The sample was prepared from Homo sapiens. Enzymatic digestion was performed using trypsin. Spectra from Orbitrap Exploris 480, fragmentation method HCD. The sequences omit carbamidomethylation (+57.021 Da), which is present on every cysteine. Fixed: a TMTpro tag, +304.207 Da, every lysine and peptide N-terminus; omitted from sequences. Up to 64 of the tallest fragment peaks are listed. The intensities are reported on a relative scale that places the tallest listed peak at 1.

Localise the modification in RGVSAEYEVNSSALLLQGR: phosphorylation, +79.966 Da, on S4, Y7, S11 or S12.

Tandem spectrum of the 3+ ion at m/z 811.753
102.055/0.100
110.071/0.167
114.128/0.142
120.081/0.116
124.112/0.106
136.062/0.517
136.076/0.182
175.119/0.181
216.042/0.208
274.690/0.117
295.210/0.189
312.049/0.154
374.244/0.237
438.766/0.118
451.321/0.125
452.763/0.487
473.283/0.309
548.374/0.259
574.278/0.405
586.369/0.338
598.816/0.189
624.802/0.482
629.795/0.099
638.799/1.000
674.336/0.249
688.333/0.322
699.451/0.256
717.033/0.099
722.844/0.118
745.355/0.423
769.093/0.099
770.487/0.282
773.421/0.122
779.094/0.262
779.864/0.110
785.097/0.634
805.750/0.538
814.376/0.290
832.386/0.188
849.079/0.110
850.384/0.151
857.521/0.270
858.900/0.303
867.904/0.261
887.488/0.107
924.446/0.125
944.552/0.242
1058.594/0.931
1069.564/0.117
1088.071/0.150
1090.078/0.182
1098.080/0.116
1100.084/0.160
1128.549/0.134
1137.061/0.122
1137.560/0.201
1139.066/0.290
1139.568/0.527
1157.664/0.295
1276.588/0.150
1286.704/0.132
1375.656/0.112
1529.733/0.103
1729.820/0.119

The site is Y7, that is, RGVSAEY[+79.9663]EVNSSALLLQGR. b6(2+) at 452.763, y13 at 1529.733 and y15 at 1729.820 can be matched with the modification on Y7, but not with it on S4. Compatible with b8(2+) at 638.799, b10(2+) at 745.355 and y10 at 1058.594: Y7. Not compatible: S11. The ion evidence from b8(2+) at 638.799, b10(2+) at 745.355 and y10 at 1058.594 matches a modified Y7 and not a modification on S12.

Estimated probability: 99%
Assigned peaks:
- immonium E, 102.055
- immonium Y, 136.076
- y1, 175.119
- immonium Y(ph), 216.042
- b6(2+), 452.763
- y4, 473.283
- b7(2+), 574.278
- y5, 586.369
- b8-H2O(2+), 629.795
- b8(2+), 638.799
- b9(2+), 688.333
- y6, 699.451
- b10(2+), 745.355
- y7, 770.487
- p-H3PO4(3+), 779.094
- b11-H2O(2+), 779.864
- p-H2O(3+), 805.750
- b12(2+), 832.386
- y8, 857.521
- b13-H2O(2+), 858.900
- b13(2+), 867.904
- b6-NH3, 887.488
- b14(2+), 924.446
- y9, 944.552
- y10, 1058.594
- y11, 1157.664
- b8, 1276.588
- y12, 1286.704
- b9, 1375.656
- y13, 1529.733
- y15, 1729.820